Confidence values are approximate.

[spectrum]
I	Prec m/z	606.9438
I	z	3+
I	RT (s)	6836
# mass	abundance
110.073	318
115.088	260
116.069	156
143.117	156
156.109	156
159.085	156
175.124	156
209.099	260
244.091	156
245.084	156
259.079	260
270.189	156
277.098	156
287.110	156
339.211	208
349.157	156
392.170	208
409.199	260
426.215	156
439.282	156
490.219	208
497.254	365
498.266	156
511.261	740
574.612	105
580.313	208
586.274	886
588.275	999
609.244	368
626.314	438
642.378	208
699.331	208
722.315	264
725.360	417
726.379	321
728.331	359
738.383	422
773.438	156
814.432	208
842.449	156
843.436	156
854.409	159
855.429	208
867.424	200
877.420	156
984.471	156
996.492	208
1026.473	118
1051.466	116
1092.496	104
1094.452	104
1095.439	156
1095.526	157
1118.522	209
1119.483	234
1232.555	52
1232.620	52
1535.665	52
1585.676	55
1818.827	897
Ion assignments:
ion	m/z
b5-H3PO4	511.261
b7-H3PO4	738.383
y6	725.360
b5	609.244
y4	497.254
Imm-H	110.073
b6	722.315
a3	409.199
b3-H3PO4	339.211
b9-H3PO4	996.492
b8-H3PO4	867.424
y7	854.409
b10-H3PO4	1095.526
b2	270.189
y3	426.215
b9	1094.452
First choice: RIS[Phospho]GDINEEVEAHNR, 99%
Mods: phosphorylation on S3; Elemental formula: C70H116N25O30P; Calculated mass: 1817.8058 Da; Error: +2.1 ppm; Matched intensity: 31%; Bond coverage: 7 of 14; Measured neutral mass: 1817.810 Da

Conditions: The study asks how after-ripening, which reduces grain dormancy, changes phosphosignaling in barley embryos during water imbibition. Freshly harvested and after-ripened half-grains were imbibed for 0, 1, 3 and 10 h, and the phosphoproteomes of the dissected embryos were compared. Sample details: organism: Hordeum vulgare; strain: Golden Promise; material: embryo; extract: phosphopeptide enrichment (HAMMOC, titania). The protease used was trypsin. Source instrument: TripleTOF 5600.